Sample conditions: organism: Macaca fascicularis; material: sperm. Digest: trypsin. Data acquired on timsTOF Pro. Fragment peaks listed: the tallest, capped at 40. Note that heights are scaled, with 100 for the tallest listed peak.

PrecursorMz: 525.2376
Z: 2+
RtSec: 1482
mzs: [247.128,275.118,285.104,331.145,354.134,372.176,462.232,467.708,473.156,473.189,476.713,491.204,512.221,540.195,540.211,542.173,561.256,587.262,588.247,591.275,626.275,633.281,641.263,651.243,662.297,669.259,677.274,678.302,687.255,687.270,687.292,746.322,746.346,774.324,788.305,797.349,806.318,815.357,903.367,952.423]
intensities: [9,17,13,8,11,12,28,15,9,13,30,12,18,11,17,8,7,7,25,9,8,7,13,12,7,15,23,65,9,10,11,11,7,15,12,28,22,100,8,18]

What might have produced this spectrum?
PHHSEWEK (0.99)

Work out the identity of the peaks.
[(331.145, "y5-NH3++"), (372.176, "b3"), (462.232, "y3"), (467.708, "y7-H2O++"), (476.713, "y7++"), (588.247, "b5"), (591.275, "y4"), (678.302, "y5"), (774.324, "b6"), (797.349, "y6-H2O"), (815.357, "y6"), (903.367, "b7"), (952.423, "y7")]

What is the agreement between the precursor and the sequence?
Theoretical m/z 525.2436; mass error -11.4 ppm.